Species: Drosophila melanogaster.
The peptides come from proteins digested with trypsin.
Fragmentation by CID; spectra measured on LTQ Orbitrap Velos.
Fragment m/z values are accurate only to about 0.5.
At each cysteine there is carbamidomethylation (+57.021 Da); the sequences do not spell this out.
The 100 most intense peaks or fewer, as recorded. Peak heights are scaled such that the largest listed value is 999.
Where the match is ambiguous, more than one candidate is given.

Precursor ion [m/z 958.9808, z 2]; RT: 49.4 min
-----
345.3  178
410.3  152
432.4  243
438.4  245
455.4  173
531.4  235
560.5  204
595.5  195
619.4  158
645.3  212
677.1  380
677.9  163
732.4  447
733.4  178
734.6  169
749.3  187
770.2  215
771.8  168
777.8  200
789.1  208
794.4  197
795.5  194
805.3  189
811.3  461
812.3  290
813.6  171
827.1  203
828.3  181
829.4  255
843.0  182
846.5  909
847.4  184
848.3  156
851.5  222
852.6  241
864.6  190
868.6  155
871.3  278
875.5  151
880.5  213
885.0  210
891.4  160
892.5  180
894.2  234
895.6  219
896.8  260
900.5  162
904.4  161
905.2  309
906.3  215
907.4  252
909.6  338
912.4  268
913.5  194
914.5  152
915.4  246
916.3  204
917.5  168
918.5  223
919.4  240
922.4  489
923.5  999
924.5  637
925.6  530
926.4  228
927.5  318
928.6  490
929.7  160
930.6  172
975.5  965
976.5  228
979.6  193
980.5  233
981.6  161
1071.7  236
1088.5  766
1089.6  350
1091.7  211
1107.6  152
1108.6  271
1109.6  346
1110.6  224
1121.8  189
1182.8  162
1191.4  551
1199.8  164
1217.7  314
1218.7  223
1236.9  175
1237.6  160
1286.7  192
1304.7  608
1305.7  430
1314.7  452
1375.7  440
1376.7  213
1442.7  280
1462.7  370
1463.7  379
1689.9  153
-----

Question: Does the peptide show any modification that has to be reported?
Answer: No, nothing to report.

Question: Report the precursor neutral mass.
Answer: First m/z − 1.00728, then × 2: 1915.947 Da.

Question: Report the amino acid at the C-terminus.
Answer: Residue: lysine (K).

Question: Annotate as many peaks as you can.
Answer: 345.3 is y3; 531.4 is y5; 645.3 is y6; 732.4 is y7; 846.5 is y8; 975.5 is y9; 1088.5 is y10; 1217.7 is y11; 1304.7 is y12; 1375.7 is y13; 1462.7 is y14; 1689.9 is y16; 455.4 is b4; 829.4 is b8; 733.4 is y7 isotope; 847.4 is y8 isotope; 976.5 is y9 isotope; 1089.6 is y10 isotope; 1218.7 is y11 isotope; 1305.7 is y12 isotope; 1376.7 is y13 isotope; 1463.7 is y14 isotope

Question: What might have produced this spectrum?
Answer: QVNLSASEIENSNGEVVK
Estimated probability: 0.99

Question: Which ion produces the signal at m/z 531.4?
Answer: m/z 531.4 corresponds to y5, i.e. the last 5 residues (GEVVK), charge 1+.